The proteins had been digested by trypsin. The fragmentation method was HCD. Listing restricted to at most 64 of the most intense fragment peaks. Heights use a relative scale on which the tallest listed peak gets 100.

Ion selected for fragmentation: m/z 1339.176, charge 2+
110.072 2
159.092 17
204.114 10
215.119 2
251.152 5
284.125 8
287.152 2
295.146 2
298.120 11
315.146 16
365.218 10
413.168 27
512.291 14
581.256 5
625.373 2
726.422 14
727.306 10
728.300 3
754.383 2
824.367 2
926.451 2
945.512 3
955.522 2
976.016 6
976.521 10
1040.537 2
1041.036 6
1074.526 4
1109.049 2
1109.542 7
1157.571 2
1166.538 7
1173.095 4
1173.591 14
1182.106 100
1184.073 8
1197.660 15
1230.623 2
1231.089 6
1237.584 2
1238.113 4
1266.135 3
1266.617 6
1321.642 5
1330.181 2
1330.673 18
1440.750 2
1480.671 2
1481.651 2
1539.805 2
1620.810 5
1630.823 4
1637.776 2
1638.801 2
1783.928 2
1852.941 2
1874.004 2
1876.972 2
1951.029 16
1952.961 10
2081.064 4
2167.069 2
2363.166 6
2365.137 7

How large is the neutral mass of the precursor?
2676.337 Da, from (m/z − 1.00728) × 2.

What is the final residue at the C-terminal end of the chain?
K = lysine.

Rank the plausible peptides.
WQPGEEPAGSVVQDSRLDTIFFAK
P(correct): 99%

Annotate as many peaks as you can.
  159.092 imm. W
  284.125 int. PGE
  287.152 a_2
  295.146 int. FF
  298.120 b_2-NH3
  315.146 b_2
  365.218 y_3
  413.168 int. PGEE
  512.291 y_4
  581.256 int. PGEEPA
  625.373 y_5
  726.422 y_6
  727.306 b_6
  824.367 b_7
  976.016 y_18^2+
  976.521 y_18^2+ isotope
  1040.537 y_19^2+
  1074.526 b_20-H2O^2+
  1173.095 y_22-H2O^2+
  1173.591 y_22-NH3^2+
  1182.106 y_22^2+
  1197.660 y_10
  1237.584 b_12
  1266.135 b_23^2+
  1330.181 parent-H2O^2+
  1330.673 parent-NH3^2+
  1440.750 y_12
  1480.671 b_14
  1539.805 y_13
  1951.029 y_18
  2363.166 y_22

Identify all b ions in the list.
b2, b6, b7, b12, b14 and b23.

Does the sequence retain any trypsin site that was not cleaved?
1 missed, following R16.

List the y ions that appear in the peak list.
y3, y4, y5, y6, y10, y12, y13, y18, y19 and y22.

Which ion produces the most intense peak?
At m/z 1182.106: y_22^2+, corresponding to the last 22 residues (PGEEPAGSVVQDSRLDTIFFAK), charge 2+.